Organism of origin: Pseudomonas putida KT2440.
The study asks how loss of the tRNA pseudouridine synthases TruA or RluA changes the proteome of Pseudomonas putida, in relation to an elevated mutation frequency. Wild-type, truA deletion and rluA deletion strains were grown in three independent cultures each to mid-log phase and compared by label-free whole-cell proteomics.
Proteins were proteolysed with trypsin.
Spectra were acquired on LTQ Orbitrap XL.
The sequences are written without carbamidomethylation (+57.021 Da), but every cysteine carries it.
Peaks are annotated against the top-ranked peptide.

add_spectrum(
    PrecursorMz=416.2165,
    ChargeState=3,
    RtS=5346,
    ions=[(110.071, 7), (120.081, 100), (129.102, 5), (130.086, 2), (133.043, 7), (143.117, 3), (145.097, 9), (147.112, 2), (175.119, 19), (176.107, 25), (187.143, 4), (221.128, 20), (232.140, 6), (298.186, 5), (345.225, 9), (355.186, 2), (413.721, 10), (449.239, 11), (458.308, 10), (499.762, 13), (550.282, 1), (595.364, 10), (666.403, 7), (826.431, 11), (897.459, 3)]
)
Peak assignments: 110.071 is H immonium | 120.081 is F immonium | 133.043 is C(cam) immonium | 175.119 is y1 | 221.128 is a2 | 232.140 is y2 | 298.186 is y5++ | 345.225 is y3 | 413.721 is y7++ | 449.239 is y8++ | 458.308 is y4 | 499.762 is y9++ | 550.282 is y10++ | 595.364 is y5 | 666.403 is y6 | 826.431 is y7 | 897.459 is y8
Candidates, best first: {"FTTACAHLIGR": "99%"}
Molecular formula: C54H87N17O15S; Calculated monoisotopic mass: 1245.6288 Da; Mass error: -0.9 ppm; Matched intensity: 83%; Protein: Glutarate 2-hydroxylase (glaH, Q88IU0); Order taken from the database: none